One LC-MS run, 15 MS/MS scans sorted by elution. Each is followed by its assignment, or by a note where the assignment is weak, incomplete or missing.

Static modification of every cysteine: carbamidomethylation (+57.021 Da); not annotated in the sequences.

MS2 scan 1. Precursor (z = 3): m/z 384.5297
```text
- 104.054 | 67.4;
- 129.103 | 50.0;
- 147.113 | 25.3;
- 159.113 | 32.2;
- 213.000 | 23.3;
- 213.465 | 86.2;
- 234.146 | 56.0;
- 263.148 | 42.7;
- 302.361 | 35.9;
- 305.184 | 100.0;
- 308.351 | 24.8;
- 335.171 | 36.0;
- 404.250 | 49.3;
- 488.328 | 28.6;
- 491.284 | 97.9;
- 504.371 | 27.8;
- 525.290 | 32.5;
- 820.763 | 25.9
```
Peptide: KANESMSVASK 0.99
Modifications: none
Precursor mass error: +1.8 ppm
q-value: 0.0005
Annotation:
104.054 → imm. M
129.103 → y1-H2O
147.113 → y1
234.146 → y2
305.184 → y3
404.250 → y4
491.284 → y5

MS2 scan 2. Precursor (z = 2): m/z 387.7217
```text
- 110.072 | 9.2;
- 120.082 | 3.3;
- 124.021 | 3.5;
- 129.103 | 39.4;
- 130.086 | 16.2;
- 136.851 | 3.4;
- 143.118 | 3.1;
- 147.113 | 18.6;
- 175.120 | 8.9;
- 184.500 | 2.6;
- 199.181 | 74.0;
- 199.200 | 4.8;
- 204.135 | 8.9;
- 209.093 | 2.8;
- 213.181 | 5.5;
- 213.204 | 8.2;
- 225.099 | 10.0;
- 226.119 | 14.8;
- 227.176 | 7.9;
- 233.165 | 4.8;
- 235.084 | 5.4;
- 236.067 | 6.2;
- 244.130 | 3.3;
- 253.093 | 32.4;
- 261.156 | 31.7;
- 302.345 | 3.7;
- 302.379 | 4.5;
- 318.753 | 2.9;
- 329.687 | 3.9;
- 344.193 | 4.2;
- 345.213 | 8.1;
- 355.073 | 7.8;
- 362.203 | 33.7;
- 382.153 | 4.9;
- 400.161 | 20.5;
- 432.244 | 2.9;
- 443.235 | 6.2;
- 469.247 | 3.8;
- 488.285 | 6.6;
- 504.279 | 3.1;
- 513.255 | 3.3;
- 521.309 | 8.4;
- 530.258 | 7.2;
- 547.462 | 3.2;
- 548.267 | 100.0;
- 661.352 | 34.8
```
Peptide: IIGETGGK 0.99
Modifications: none
Precursor mass error: +0.7 ppm
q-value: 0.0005
Annotation:
129.103 → y1-H2O
130.086 → y1-NH3
147.113 → y1
199.181 → a2
204.135 → y2
227.176 → b2
244.130 → y3-NH3
261.156 → y3
344.193 → y4-H2O
362.203 → y4
530.258 → y6-H2O
548.267 → y6
661.352 → y7

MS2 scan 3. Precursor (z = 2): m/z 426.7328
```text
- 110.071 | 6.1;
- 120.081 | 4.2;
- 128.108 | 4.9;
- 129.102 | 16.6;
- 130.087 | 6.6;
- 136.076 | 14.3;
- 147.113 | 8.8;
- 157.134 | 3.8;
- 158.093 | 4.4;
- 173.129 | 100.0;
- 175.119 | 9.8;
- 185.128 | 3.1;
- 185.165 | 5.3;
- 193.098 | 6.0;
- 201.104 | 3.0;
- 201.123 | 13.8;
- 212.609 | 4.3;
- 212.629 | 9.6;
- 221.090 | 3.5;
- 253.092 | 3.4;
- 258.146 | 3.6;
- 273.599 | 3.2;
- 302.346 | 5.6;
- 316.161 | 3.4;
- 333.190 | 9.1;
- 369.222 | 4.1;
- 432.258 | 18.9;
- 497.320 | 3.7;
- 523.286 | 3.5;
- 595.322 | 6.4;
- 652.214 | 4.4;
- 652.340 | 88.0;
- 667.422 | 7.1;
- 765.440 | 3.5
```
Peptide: SLGYVASR 0.99
Modifications: none
Precursor mass error: +1.1 ppm
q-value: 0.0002
Annotation:
136.076 → imm. Y
158.093 → y1-NH3
173.129 → a2
175.119 → y1
201.123 → b2
258.146 → b3
316.161 → y3-NH3
333.190 → y3
432.258 → y4
595.322 → y5
652.340 → y6

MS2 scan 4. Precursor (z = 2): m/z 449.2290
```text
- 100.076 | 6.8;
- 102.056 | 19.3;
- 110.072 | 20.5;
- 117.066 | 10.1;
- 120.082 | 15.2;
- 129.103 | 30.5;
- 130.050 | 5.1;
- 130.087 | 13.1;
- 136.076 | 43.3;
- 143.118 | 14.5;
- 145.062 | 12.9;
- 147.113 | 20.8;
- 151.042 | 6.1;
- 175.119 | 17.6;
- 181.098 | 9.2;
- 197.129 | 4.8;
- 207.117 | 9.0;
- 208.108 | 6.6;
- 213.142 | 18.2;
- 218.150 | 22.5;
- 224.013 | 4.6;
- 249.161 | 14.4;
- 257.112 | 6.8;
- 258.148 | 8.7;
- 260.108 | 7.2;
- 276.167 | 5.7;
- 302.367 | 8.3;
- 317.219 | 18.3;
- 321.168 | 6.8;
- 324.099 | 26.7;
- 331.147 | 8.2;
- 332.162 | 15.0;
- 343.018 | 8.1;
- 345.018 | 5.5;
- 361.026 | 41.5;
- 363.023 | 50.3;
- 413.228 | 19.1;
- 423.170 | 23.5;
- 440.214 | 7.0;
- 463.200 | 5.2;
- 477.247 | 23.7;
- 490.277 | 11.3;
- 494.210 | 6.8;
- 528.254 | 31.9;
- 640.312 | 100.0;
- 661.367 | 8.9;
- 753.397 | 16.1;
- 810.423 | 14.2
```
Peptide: SGIYCVAK 0.99
Modifications: only the fixed ones
Precursor mass error: +1.0 ppm
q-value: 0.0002
Annotation:
117.066 → a2
129.103 → y1-H2O
130.087 → y1-NH3
136.076 → imm. Y
145.062 → b2
147.113 → y1
218.150 → y2
258.148 → b3
317.219 → y3
331.147 → internal CVA
423.170 → internal YCV
477.247 → y4
494.210 → internal GIYC
640.312 → y5
753.397 → y6
810.423 → y7

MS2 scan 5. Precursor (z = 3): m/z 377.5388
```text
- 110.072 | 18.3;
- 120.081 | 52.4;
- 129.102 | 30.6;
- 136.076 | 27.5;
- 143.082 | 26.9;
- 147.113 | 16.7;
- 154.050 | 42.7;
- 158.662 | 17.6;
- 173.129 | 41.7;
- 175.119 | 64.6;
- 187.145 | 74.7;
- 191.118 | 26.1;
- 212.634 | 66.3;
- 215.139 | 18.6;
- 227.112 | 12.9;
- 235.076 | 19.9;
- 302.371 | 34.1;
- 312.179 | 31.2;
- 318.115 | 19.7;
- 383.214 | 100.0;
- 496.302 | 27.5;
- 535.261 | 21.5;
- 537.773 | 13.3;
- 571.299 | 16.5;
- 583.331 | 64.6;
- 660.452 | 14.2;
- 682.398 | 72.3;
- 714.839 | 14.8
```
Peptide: SM(ox)TIVSIAHR 0.99
Modifications: oxidation on M2
Precursor mass error: +2.8 ppm
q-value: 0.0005
Annotation:
110.072 → imm. H
175.119 → y1
187.145 → internal TI-CO
215.139 → internal TI
235.076 → b2
312.179 → y2
318.115 → b3-H2O
383.214 → y3
496.302 → y4
583.331 → y5
682.398 → y6

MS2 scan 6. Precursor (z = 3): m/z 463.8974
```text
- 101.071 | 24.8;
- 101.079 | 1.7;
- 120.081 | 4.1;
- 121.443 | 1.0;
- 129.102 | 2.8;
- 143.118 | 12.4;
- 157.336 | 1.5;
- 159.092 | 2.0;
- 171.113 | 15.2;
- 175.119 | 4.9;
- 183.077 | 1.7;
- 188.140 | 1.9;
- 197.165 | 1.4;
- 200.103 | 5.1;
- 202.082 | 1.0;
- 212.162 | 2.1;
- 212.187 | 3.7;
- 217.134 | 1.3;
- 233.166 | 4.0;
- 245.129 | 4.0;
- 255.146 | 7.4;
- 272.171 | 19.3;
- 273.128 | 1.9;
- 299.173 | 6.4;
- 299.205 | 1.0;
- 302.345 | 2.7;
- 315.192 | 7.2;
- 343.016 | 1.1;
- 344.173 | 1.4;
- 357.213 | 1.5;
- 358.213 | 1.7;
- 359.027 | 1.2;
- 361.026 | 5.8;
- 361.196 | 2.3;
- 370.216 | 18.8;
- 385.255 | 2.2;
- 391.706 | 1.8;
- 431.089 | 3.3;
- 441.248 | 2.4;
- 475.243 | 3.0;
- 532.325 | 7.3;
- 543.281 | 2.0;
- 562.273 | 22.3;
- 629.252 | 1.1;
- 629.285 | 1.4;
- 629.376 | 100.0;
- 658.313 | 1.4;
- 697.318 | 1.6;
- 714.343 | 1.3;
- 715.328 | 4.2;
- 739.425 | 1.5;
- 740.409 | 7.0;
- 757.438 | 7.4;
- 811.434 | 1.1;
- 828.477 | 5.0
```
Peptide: KLDEGDGISNWR 0.90
Modifications: none
Precursor mass error: +1.4 ppm
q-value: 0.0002
Annotation:
159.092 → imm. W
175.119 → y1
273.128 → y4-NH3++
344.173 → y2-NH3
357.213 → b3
361.196 → y2
475.243 → y3
543.281 → b5
562.273 → y4
658.313 → b6
697.318 → b7-H2O
715.328 → b7

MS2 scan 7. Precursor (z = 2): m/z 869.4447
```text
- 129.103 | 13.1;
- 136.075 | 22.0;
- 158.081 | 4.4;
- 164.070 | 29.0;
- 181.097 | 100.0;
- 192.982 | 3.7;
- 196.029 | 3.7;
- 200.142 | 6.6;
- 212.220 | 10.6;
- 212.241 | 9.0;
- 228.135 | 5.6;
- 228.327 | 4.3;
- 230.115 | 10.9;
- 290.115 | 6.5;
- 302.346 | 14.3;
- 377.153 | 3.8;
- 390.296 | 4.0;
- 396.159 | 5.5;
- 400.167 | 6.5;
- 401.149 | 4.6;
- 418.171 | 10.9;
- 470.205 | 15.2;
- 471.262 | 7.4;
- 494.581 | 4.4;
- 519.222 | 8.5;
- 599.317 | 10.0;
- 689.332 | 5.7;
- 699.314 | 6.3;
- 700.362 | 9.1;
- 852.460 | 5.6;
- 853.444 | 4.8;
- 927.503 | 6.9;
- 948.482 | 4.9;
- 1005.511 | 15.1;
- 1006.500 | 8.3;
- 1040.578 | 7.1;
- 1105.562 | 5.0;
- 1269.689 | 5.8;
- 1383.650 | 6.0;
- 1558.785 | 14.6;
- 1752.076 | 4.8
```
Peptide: NLKDYVGPPVYTTDR 0.90
Modifications: none
Precursor mass error: +0.9 ppm
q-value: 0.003
Annotation:
136.075 → imm. Y
200.142 → a2
228.135 → b2
471.262 → b4
948.482 → y8
1005.511 → y9

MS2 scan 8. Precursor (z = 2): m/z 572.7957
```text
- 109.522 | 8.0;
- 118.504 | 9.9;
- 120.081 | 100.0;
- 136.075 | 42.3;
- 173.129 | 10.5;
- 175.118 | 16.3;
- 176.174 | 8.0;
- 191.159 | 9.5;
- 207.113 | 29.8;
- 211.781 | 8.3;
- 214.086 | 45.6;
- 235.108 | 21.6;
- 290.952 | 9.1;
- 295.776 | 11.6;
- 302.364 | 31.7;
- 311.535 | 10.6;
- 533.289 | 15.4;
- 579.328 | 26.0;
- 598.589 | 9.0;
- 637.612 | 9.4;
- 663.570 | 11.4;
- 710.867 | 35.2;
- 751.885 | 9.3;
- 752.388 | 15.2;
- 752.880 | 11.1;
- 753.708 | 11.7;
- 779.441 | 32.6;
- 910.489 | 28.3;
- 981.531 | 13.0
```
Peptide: YAMSIGYLAR 0.99
Modifications: none
Precursor mass error: +1.9 ppm
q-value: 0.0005
Annotation:
136.075 → imm. Y
175.118 → y1
207.113 → a2
235.108 → b2
579.328 → y5
779.441 → y7
910.489 → y8
981.531 → y9

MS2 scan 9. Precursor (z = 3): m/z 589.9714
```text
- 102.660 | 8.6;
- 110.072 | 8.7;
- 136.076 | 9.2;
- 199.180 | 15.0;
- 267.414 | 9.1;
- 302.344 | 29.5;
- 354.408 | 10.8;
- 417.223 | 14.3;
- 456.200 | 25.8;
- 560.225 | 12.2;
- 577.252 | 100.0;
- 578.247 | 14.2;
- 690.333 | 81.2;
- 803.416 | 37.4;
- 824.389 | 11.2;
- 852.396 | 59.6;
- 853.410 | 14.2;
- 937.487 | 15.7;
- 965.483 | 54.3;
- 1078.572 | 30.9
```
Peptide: GGGFHPELGILLCQNR 0.90
Modifications: only the fixed ones
Precursor mass error: +2.1 ppm
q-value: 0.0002
Annotation:
110.072 → imm. H
417.223 → y3
456.200 → b5
560.225 → y4-NH3
577.252 → y4
690.333 → y5
803.416 → y6
852.396 → b9
937.487 → a10
965.483 → b10
1078.572 → b11

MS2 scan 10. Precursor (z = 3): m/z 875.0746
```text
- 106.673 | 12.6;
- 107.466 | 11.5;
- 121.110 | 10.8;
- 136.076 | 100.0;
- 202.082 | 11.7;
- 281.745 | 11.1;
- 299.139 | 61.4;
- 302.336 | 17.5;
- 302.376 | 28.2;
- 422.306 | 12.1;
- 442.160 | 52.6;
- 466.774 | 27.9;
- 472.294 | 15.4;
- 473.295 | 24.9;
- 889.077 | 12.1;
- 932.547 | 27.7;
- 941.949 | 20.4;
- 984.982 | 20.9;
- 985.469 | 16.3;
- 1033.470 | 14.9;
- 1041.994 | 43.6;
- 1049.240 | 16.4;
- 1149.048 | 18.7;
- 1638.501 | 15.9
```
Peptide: YYDVNSGSIEFGDEDIRNFNLR 0.60
Annotation:
136.076 → imm. Y
202.082 → internal NS
299.139 → a2
442.160 → b3
466.774 → y7++
932.547 → y7
984.982 → y17++
1033.470 → y18-NH3++
1041.994 → y18++
1149.048 → y20++

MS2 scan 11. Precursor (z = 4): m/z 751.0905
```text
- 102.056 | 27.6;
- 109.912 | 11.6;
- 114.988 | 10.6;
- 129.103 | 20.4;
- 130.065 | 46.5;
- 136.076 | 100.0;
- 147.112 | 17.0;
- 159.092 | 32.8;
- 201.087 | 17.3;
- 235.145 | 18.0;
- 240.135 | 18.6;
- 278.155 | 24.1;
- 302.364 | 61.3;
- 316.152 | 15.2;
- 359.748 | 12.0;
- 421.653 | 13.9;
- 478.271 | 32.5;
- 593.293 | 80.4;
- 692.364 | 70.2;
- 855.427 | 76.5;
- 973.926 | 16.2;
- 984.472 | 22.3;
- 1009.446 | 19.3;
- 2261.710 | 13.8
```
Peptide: EKETNCDIM(ox)THQLWSGAEYVDSLMK 0.90
Modifications: oxidation on M9
Precursor mass error: +0.8 ppm
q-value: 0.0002
Annotation:
102.056 → a1
129.103 → y1-H2O
136.076 → imm. Y
147.112 → y1
159.092 → imm. W
201.087 → internal AE
240.135 → b2-H2O
278.155 → y2
316.152 → internal DSL
478.271 → y4
593.293 → y5
692.364 → y6
855.427 → y7
973.926 → b16++
984.472 → y8
1009.446 → b17++

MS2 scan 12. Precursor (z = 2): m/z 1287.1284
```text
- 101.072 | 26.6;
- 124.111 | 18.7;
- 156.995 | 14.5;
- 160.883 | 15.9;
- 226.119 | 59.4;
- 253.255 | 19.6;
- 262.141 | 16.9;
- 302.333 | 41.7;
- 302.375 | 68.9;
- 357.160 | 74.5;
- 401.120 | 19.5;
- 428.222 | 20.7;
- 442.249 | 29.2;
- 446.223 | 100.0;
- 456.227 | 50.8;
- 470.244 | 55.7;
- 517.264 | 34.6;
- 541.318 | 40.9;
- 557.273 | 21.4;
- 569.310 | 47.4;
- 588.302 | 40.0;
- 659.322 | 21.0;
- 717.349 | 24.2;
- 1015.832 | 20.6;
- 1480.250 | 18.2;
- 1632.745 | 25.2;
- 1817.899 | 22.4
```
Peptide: VPQMISTLASCSPEEIIEAAPSDK 0.90
Modifications: only the fixed ones
Precursor mass error: +0.9 ppm
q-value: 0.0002
Annotation:
101.072 → imm. Q
262.141 → y2
357.160 → internal PQM
428.222 → y4-H2O
446.223 → y4
456.227 → b4
470.244 → internal PQMI
517.264 → y5
541.318 → a5
557.273 → internal PQMIS
569.310 → b5
588.302 → y6
717.349 → y7
1632.745 → y15

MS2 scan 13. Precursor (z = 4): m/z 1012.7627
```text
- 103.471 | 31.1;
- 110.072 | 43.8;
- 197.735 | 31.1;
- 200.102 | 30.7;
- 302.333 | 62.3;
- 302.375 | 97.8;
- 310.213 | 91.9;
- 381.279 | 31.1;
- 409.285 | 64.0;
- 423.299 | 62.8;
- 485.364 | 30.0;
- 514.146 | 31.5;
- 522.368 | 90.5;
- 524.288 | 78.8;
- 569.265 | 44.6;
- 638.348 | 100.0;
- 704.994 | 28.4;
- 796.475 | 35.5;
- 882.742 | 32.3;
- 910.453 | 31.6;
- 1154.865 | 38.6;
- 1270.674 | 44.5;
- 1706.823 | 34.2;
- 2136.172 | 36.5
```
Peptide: VPIVLPIENDEQANSNWFENFHAIATFENPHLITK 0.60
Annotation:
110.072 → imm. H
310.213 → b3
409.285 → b4
423.299 → internal PIVL
522.368 → b5
1270.674 → y11
1706.823 → y29-NH3++

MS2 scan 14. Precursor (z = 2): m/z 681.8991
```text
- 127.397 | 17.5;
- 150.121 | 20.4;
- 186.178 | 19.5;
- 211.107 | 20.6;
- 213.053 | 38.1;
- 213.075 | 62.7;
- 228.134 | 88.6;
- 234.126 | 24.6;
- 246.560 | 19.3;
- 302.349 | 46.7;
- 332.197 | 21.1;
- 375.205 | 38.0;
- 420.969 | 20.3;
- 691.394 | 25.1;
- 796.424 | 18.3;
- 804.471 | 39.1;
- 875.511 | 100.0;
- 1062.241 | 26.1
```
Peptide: INFIALFNALAR 0.90
Modifications: none
Precursor mass error: +1.2 ppm
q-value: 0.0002
Annotation:
211.107 → b2-NH3
228.134 → b2
332.197 → internal FIA
375.205 → b3
691.394 → y6
804.471 → y7
875.511 → y8

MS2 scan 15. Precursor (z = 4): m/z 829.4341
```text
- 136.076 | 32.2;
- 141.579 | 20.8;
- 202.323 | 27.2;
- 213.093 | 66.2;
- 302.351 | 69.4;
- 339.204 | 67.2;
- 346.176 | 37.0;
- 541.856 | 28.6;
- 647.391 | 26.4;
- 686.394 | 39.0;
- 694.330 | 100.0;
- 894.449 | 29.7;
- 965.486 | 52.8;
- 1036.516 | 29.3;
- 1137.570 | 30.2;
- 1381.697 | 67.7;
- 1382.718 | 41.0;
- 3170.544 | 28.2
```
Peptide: YSIIVAATASEAAPLQYLAPFTAASIGEWFR 0.60
Annotation:
136.076 → imm. Y
339.204 → internal PLQ
346.176 → b3-H2O
694.330 → y5
894.449 → y7
965.486 → y8
1036.516 → y9
1137.570 → y10
1381.697 → y12

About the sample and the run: organism=Saccharomyces cerevisiae. Recorded for this sample: material: isolated mitochondria; extract: digitonin-solubilised protein complexes, blue native gel slice; fraction: gel slice 113. The proteins had been digested by trypsin. MS instrument: Orbitrap Exploris 480.